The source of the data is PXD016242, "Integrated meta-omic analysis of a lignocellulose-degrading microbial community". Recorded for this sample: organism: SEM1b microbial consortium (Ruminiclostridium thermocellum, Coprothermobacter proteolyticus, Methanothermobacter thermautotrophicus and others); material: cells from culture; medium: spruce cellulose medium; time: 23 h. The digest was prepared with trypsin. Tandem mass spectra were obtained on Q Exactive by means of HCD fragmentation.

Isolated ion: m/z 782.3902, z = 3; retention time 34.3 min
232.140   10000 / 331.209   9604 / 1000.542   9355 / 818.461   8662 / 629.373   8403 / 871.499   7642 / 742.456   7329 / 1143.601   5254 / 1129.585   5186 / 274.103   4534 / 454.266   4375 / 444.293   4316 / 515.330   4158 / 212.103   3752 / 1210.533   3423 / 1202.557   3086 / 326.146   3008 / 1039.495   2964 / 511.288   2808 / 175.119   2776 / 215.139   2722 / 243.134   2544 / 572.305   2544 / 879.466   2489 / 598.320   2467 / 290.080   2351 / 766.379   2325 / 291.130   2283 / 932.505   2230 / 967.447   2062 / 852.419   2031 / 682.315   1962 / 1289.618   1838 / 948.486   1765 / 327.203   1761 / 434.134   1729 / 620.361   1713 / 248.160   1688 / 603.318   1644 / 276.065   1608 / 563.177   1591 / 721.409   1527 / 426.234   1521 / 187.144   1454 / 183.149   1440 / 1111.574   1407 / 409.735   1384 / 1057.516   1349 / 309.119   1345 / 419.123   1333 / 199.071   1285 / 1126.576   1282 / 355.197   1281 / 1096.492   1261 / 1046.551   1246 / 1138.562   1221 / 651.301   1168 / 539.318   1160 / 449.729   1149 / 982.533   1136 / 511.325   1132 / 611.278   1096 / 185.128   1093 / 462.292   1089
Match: KVDM[+15.9949]IYLC[+57.0215]YPNNPTGTTLTK
Confidence in the match: 0.99
Calculated mass: 2344.1443 Da | Mass error: +1.9 ppm | Explained intensity: 26% | Bond coverage: 12 of 19 | Precursor neutral mass: 2344.149 Da
Assigned peaks:
232.140   10000 n/a / 331.209   9604 n/a / 1000.542   9355 n/a / 818.461   8662 y8 / 629.373   8403 n/a / 871.499   7642 n/a / 742.456   7329 n/a / 1143.601   5254 y11 / 1129.585   5186 n/a / 274.103   4534 n/a / 454.266   4375 n/a / 444.293   4316 n/a / 515.330   4158 n/a / 212.103   3752 n/a / 1210.533   3423 n/a / 1202.557   3086 b9 / 326.146   3008 internal PNN / 1039.495   2964 b8 / 511.288   2808 n/a / 175.119   2776 n/a / 215.139   2722 n/a / 243.134   2544 n/a / 572.305   2544 y11^2+ / 879.466   2489 b7 / 598.320   2467 n/a / 290.080   2351 n/a / 766.379   2325 b6 / 291.130   2283 n/a / 932.505   2230 y9 / 967.447   2062 n/a / 852.419   2031 n/a / 682.315   1962 n/a / 1289.618   1838 n/a / 948.486   1765 n/a / 327.203   1761 n/a / 434.134   1729 n/a / 620.361   1713 y6 / 248.160   1688 y2 / 603.318   1644 b5 / 276.065   1608 n/a / 563.177   1591 n/a / 721.409   1527 y7 / 426.234   1521 b4-64 / 187.144   1454 n/a / 183.149   1440 n/a / 1111.574   1407 n/a / 409.735   1384 y8^2+ / 1057.516   1349 n/a / 309.119   1345 n/a / 419.123   1333 n/a / 199.071   1285 n/a / 1126.576   1282 y11-17 / 355.197   1281 n/a / 1096.492   1261 n/a / 1046.551   1246 y10 / 1138.562   1221 b9-64 / 651.301   1168 n/a / 539.318   1160 b5-64 / 449.729   1149 n/a / 982.533   1136 n/a / 511.325   1132 n/a / 611.278   1096 n/a / 185.128   1093 n/a / 462.292   1089 y4